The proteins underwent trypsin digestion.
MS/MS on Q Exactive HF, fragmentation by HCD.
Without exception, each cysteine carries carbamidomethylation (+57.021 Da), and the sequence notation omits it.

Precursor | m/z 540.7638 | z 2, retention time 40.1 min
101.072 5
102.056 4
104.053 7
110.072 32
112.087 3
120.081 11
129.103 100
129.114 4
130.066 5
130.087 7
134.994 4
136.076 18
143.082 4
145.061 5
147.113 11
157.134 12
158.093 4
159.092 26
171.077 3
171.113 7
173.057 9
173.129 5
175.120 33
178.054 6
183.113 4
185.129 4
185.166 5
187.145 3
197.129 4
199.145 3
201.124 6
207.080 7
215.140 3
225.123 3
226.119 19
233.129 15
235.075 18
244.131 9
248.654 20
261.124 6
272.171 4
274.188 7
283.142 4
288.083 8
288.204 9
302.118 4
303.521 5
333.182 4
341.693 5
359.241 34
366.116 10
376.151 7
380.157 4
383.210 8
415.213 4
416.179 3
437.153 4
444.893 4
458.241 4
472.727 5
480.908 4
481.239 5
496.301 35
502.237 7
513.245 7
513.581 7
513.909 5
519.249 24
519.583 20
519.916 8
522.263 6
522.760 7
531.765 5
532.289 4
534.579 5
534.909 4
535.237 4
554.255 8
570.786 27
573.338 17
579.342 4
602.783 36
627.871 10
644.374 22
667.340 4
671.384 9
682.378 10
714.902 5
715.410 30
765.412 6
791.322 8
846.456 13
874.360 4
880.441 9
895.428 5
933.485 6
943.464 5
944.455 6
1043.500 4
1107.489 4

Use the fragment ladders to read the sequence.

Precursor at m/z 540.7638 and 2+, hence neutral mass 1079.513 Da.

y ions read from the C-terminal end; the starting point is water plus a proton (19.018):
y1 175.120: +156.102 = R
y2 274.188: +99.068 = V
y? 573.338: +299.150 = a gap, perhaps L/I + W
y? 644.374: +71.036 = A
y? 715.410: +71.036 = A
y? 846.456: +131.046 = M
y? 933.485: +87.029 = S
From the last y ion up to MH+: 147.04 = M(+15.99)

b-ion series, N-terminus onward, starting at 1.007 (a proton):
b2 235.075: +234.068 = a gap, perhaps M(+15.99) + S
b3 366.116: +131.041 = M
b4 437.153: +71.037 = A

Result: M[Oxidation]SMAA[299.150]VR, incomplete where a mass is shown.

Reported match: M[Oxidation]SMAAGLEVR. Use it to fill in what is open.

299.150: GLE, 299.148 by calculation
Whole peptide: calculated 1079.510 Da, measured 1079.513.

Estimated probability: 0.99
Fragment ions: y1 = 175.120, y2 = 274.188, y5 = 573.338, y6 = 644.374, y7 = 715.410, y8 = 846.456, y9 = 933.485, b2 = 235.075, b3 = 366.116, b4 = 437.153, y1-NH3 = 158.093, y8-NH3 2+ = 415.213, y9-H2O 2+ = 458.241, b2-CH4SO = 171.077, b3-CH4SO = 302.118, a2 = 207.080, imm E = 102.056, imm M = 104.053, imm R-NH3 = 112.087, imm R = 129.114